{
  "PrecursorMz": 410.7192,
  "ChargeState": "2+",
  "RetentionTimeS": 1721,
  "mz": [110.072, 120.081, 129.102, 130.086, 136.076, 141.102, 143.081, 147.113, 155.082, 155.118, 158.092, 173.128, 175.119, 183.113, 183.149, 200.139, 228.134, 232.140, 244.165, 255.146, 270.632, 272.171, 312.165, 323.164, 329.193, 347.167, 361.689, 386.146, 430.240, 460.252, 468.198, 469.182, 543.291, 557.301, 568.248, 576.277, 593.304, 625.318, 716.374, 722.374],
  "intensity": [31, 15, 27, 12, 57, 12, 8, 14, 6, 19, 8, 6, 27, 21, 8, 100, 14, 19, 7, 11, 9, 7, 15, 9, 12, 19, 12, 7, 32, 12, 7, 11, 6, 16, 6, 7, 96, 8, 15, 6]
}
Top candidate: NIYTGPR
Match confidence: high, 99%
Modifications: none
Formula: C36H57N11O11
Calculated mass: 819.4239 Da
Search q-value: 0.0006
Source protein: Large subunit GTPase 1 homolog (Ns3, Q9W590)
Residues: 326-332
Precursor neutral mass: 819.424 Da
Annotated peaks: Imm-Y = 136.08, internal-GP = 155.08, y1-17 = 158.09, y1 = 175.12, a2 = 200.14, b2 = 228.13, y2-17 = 255.15, y2 = 272.17, y3-17 = 312.17, y3 = 329.19, y4 = 430.24, y5-17 = 576.28, y5 = 593.30

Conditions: Source species: Drosophila melanogaster. The digesting enzyme was trypsin. Precursors were fragmented using HCD; instrument: Q Exactive.